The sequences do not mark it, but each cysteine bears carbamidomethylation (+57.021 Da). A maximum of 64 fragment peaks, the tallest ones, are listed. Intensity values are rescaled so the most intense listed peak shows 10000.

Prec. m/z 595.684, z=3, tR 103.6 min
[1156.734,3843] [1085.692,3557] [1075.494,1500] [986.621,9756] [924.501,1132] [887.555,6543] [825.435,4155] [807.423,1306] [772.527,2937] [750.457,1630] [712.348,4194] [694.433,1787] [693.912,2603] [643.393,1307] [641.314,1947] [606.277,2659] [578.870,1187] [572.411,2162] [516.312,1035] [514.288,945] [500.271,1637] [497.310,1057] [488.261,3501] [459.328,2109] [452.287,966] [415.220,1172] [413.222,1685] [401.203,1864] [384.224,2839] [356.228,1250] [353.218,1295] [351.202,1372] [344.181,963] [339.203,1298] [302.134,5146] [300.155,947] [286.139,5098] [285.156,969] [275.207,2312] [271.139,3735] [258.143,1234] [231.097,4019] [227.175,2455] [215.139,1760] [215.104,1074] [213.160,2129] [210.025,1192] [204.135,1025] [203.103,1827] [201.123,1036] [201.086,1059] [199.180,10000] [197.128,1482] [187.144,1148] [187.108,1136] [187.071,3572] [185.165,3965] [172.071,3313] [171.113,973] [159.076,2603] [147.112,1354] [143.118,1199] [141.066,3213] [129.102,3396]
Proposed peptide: ADVLTEAVVDSILAIKK (99%)
Elemental formula: C80H141N19O26 | Bonds covered: 13 of 16 | Protein: T-complex protein 1 subunit zeta (CCT6A, P40227) | Position in protein: 165-181 | Protein's organism: Homo sapiens | Observed mass: 1784.030 Da | Order taken from the database: A1-D2, S11-I12, A14-I15
Fragment matches: 129.102 y_1-H2O, 147.112 y_1, 159.076 a_2, 187.071 b_2, 258.143 a_3, 275.207 y_2, 286.139 b_3, 300.155 int EAV, 302.134 int TEA, 344.181 int LTE, 401.203 int TEAV, 415.220 int LTEA, 459.328 y_4, 500.271 b_5, 572.411 y_5, 578.870 y_11++, 643.393 y_12++, 693.912 y_13++, 750.457 y_14++, 772.527 y_7, 887.555 y_8, 986.621 y_9, 1085.692 y_10, 1156.734 y_11

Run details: Material from Homo sapiens was analysed. Sample conditions: material: lung tissue; clinical group: adjacent non-malignant lung tissue; method: nanoLC-MS/MS, Q Exactive Plus, data-dependent, label-free. Fragmentation: HCD.